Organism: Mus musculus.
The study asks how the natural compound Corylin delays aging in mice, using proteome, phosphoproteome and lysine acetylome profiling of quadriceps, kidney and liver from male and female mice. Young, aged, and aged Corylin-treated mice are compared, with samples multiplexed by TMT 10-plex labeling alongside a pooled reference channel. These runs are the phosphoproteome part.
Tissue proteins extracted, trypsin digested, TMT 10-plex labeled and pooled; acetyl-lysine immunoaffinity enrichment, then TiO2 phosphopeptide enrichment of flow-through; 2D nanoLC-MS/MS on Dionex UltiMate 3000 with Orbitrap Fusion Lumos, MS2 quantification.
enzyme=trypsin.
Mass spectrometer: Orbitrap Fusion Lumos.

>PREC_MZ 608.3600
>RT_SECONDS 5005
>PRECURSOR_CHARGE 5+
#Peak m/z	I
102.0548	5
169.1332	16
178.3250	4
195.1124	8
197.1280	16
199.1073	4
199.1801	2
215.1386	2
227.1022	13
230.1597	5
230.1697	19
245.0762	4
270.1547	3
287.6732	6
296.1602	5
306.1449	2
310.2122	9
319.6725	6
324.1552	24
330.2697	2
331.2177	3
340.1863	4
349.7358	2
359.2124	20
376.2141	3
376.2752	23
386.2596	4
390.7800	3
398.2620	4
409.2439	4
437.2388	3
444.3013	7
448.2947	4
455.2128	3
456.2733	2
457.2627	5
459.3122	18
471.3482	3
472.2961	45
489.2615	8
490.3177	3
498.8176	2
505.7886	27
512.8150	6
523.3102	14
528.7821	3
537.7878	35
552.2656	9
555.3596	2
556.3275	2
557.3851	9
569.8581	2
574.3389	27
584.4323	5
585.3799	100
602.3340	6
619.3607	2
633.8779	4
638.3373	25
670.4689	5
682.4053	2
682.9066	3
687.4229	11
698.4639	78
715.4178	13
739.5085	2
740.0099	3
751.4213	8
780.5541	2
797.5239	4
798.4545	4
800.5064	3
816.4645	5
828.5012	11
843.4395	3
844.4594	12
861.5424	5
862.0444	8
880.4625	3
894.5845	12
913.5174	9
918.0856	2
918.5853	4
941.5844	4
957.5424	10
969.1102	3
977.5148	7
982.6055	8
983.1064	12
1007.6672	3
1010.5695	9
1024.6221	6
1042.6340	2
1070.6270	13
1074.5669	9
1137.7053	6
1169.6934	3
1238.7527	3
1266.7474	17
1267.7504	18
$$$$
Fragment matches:
376.2752,y_1
523.3102,y_2
638.3373,y_3
319.6725,y_3²⁺
751.4213,y_4
376.2141,y_4²⁺
880.4625,y_5
977.5148,y_6
489.2615,y_6²⁺
1074.5669,y_7
537.7878,y_7²⁺
359.2124,b_1
472.2961,b_2
585.3799,b_3
698.4639,b_4
894.5845,b_6
1007.6672,b_7
739.5085,b_9²⁺
861.5424,b_11²⁺
918.0856,b_12²⁺
982.6055,b_13²⁺
459.3122,y_2-CH4SO
574.3389,y_3-CH4SO
287.6732,y_3-CH4SO²⁺
687.4229,y_4-CH4SO
816.4645,y_5-CH4SO
913.5174,y_6-CH4SO
457.2627,y_6-CH4SO²⁺
1010.5695,y_7-CH4SO
505.7886,y_7-CH4SO²⁺
528.7821,y_7-H2O²⁺
331.2177,a_1
444.3013,a_2
557.3851,a_3
670.4689,a_4
169.1332,PV-CO internal
195.1124,PP internal
197.1280,PV internal
199.1073,EP-CO internal
227.1022,EP internal
245.0762,DQ(deam) internal
306.1449,EPP-H2O internal
310.2122,LPV internal
324.1552,EPP internal
340.1863,LEP internal
437.2388,LEPP internal
455.2128,PEID internal
471.3482,IK(tmt) internal
552.2656,PPEID internal
584.4323,LIK(tmt) internal
602.3340,K(tmt)DQ(deam) internal
715.4178,IK(tmt)DQ(deam) internal
780.5541,PVLIK(tmt) internal
102.0548,imm(E)
230.1697,tag ion
740.0099,b_9²⁺+i
862.0444,b_11²⁺+i
918.5853,b_12²⁺+i
983.1064,b_13²⁺+i
Hits:
1. (tmt)-ELLLPVLIK(tmt)DQ(deam)LEPPEIDM(ox)K(tmt) (90%)
Monoisotopic mass: 3036.7641 Da
Share of listed intensity explained: 79%
Cleavages seen: 16 of 19
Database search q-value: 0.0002
Protein's organism: Mus musculus
Order not shown by the fragments: P5-V6, I8-K9, D10-Q11